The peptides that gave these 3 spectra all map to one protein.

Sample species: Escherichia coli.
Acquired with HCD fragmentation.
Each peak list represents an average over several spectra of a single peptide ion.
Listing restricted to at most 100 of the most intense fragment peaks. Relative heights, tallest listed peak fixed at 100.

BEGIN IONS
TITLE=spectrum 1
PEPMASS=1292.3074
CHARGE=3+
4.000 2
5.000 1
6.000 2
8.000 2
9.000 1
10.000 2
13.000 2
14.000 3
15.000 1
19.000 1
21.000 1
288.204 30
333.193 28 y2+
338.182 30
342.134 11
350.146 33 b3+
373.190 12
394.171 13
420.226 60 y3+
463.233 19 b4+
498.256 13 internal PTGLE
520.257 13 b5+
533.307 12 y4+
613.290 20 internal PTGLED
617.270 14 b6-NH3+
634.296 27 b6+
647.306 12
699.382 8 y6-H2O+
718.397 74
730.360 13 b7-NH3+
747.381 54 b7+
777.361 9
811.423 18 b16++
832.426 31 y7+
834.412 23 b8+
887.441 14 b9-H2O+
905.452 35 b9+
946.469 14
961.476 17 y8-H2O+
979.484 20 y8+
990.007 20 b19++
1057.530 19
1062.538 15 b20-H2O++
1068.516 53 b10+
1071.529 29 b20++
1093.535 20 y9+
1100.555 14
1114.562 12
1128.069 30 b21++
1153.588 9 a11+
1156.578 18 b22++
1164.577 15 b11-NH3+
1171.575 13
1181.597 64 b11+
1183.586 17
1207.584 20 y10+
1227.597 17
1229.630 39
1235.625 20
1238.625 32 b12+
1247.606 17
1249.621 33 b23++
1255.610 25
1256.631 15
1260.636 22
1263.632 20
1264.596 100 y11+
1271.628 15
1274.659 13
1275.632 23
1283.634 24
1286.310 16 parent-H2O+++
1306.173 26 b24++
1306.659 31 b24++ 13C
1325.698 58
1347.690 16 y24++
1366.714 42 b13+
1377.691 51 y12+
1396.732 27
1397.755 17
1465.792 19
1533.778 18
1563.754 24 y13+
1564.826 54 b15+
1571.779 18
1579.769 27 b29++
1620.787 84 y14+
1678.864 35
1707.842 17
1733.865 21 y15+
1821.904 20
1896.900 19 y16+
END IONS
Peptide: PHDLGNISAYLGKPTGLEDYIGWLGNNFDPSISWK [99%]

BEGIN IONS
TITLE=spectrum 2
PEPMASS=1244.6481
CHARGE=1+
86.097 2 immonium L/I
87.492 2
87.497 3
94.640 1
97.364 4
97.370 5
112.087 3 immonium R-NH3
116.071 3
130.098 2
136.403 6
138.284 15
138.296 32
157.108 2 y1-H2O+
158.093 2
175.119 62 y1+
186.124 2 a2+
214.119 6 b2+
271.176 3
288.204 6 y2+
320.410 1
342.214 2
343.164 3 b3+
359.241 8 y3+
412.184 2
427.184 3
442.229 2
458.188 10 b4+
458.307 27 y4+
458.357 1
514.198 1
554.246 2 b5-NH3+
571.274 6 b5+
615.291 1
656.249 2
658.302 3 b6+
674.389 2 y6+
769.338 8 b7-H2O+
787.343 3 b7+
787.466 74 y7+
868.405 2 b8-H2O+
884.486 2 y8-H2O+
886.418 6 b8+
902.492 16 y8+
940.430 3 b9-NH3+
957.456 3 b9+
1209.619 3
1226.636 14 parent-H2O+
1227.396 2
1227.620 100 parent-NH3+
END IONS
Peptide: NVEDLSEVALR [99%]

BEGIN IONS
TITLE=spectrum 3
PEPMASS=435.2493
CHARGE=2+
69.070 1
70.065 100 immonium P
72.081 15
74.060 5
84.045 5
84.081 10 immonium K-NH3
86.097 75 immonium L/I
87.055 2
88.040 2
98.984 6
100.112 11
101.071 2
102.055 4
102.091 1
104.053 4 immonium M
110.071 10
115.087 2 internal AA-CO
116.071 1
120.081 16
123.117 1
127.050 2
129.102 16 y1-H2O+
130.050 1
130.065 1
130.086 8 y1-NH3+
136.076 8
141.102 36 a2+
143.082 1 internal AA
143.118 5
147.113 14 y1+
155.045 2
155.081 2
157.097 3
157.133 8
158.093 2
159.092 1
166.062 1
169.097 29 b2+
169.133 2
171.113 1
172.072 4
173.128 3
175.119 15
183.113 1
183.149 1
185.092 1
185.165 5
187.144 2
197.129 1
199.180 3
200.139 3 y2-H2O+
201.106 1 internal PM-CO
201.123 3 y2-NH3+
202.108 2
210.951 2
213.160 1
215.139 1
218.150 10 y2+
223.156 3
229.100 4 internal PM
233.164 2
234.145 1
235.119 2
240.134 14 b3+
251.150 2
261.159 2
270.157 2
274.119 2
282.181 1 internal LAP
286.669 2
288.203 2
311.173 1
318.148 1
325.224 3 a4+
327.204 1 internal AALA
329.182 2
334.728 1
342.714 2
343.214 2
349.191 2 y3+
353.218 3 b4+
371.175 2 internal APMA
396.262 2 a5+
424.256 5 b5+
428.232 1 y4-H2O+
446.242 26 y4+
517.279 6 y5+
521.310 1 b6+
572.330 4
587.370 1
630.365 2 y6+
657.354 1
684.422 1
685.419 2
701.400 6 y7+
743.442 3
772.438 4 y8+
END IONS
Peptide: PAALAPMAK [99%]

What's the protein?
L-lactate dehydrogenase (lldD, P33232).

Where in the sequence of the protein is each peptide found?
NVEDLSEVALR (38-48), PHDLGNISAYLGKPTGLEDYIGWLGNNFDPSISWK (201-235), PAALAPMAK (384-392).

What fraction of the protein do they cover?
Coverage 14% (55/396 residues).